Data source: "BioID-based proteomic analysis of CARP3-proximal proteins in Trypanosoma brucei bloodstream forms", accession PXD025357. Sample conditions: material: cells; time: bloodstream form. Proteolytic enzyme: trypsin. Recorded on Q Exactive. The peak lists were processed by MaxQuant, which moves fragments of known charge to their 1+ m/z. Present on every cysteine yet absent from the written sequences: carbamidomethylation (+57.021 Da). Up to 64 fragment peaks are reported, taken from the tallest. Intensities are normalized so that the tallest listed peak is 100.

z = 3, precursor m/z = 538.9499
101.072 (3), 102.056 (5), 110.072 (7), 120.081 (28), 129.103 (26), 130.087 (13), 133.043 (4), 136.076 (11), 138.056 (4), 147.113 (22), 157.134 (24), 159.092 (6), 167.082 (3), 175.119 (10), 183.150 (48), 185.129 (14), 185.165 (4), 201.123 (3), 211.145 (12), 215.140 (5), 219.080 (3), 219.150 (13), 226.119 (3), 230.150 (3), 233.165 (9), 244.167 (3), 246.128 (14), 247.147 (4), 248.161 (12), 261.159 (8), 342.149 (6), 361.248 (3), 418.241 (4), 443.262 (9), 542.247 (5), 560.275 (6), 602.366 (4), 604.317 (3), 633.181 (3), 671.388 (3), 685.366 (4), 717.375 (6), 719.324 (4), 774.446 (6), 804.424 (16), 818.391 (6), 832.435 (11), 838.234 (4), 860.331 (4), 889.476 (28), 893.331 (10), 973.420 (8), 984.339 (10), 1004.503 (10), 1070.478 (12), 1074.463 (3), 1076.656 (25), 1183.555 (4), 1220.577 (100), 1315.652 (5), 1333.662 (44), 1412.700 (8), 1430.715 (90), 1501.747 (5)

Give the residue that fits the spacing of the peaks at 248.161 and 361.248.
The gap equals 113.087 and corresponds to leucine or isoleucine (L/I), which has a residue mass of 113.084.

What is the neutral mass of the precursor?
1613.828 Da, i.e. (m/z − 1.00728) × 3.

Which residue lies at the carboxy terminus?
Lysine, K.

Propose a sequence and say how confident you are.
LAPITDDDRQELTK
Estimated probability: 0.99
Alternative assignments: nothing close

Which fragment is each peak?
101.072 is imm(Q), 102.056 is imm(E), 129.103 is y1-H2O, 130.087 is y1-NH3, 147.113 is y1, 157.134 is a2, 183.150 is int PI-CO, 185.129 is b2, 211.145 is int PI, 215.140 is int IT, 230.150 is y2-H2O, 248.161 is y2, 361.248 is y3, 542.247 is int PITDD, 774.446 is y6, 889.476 is y7, 1004.503 is y8, 1220.577 is y10, 1315.652 is y11-H2O, 1333.662 is y11, 1412.700 is y12-H2O, 1430.715 is y12, 1501.747 is y13

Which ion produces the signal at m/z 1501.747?
Ion y13 is the peak at m/z 1501.747: the last 13 residues (APITDDDRQELTK), charge 1+.

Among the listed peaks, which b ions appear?
b2.

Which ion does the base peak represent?
m/z 1220.577: y10, the last 10 residues (TDDDRQELTK), charge 1+.